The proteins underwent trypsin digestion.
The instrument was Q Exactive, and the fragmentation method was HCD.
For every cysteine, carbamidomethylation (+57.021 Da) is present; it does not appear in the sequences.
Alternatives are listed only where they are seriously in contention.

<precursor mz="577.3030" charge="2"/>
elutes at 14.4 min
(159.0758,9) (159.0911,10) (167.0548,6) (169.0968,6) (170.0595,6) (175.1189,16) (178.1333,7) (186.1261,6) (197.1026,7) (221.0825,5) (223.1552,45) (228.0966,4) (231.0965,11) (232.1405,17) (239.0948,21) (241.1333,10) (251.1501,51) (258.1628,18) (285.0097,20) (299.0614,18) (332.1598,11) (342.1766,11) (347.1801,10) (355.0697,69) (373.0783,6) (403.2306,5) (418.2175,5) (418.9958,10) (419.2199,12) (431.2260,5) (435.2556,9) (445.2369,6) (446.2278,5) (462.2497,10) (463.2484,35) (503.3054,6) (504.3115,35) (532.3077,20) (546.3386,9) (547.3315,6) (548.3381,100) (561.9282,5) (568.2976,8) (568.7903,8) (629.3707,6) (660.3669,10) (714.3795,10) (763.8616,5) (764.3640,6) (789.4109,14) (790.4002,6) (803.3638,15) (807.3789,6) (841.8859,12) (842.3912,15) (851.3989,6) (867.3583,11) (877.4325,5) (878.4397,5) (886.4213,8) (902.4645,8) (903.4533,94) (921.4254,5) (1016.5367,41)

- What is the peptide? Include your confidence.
  HLNQ(+0.98)SVLEGR
Confidence: 98%

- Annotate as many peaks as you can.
  - 175.1189: y1
- 223.1552: a2
- 232.1405: y2
- 251.1501: b2
- 332.1598: b6-NH3²⁺
- 347.1801: b3-H2O
- 568.2976: parent-H2O²⁺
- 568.7903: parent-NH3²⁺
- 660.3669: y6
- 789.4109: y7
- 886.4213: y8-NH3
- 903.4533: y8
- 1016.5367: y9

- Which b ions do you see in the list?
  b2.

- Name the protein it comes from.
  Transformer-SR ribonucleoprotein (P93396, Nicotiana tabacum), residues 126 to 135 (not unique: other genes encoding it, 3).

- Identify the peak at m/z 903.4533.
  m/z 903.4533 = y8; the last 8 residues (NQSVLEGR), charge 1+.